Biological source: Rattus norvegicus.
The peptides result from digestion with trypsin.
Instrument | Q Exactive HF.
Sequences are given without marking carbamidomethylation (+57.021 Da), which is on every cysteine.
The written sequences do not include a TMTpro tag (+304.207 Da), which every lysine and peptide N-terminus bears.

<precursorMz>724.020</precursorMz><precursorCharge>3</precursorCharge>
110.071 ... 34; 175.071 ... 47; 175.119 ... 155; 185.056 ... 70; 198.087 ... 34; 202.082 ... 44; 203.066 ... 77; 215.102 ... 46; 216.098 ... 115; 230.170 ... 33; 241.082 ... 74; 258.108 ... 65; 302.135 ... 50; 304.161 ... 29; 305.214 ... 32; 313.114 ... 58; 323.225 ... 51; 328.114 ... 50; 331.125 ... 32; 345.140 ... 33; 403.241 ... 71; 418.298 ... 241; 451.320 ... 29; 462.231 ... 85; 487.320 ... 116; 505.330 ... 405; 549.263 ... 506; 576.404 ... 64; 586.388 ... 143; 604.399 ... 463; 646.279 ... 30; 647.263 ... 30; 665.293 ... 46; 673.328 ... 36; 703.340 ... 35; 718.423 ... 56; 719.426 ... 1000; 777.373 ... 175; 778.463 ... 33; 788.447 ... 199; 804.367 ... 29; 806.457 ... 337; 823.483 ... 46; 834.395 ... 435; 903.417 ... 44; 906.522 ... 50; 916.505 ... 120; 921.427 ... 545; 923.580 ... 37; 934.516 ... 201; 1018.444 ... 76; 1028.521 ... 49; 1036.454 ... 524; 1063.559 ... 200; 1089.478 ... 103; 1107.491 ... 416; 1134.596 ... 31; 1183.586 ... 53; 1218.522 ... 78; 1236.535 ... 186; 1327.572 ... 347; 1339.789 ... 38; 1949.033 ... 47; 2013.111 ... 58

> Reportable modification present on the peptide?
No modification to report.

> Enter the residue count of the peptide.
It contains 18 residues.

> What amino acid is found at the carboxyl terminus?
Arginine [R].

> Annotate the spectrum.
y1+	175.119
y2+	304.161
y4+	462.231
y5+	549.263
y7+	777.373
y8+	834.395
y9+	921.427
y10+	1036.454
y11+	1107.491
y12+	1236.535
b1+	418.298
b2+	505.330
b3+	604.399
b4+	719.426
b5+	806.457
b6+	934.516
b7+	1063.559
b8+	1134.596
y6-H2O+	646.279
y6-NH3+	647.263
y9-H2O+	903.417
y10-H2O+	1018.444
y11-H2O+	1089.478
y12-H2O+	1218.522
b2-H2O+	487.320
b3-H2O+	586.388
b5-H2O+	788.447
b6-H2O+	916.505
a3+	576.404
a5+	778.463
a6+	906.522
internal DS-CO	175.071
internal DS-H2O	185.056
internal SQ-H2O	198.087
internal DS	203.066
internal VD	215.102
internal SQ	216.098
internal QE	258.108
internal SVD	302.135
internal DSQ-H2O	313.114
internal DSQ	331.125
internal SQE	345.140
intact tag	305.214

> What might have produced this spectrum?
LSVDSQEADSGLDSGTER
Confidence: 0.99

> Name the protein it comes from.
Rho guanine nucleotide exchange factor 11 (Arhgef11, Q9ES67), residues 229 to 246.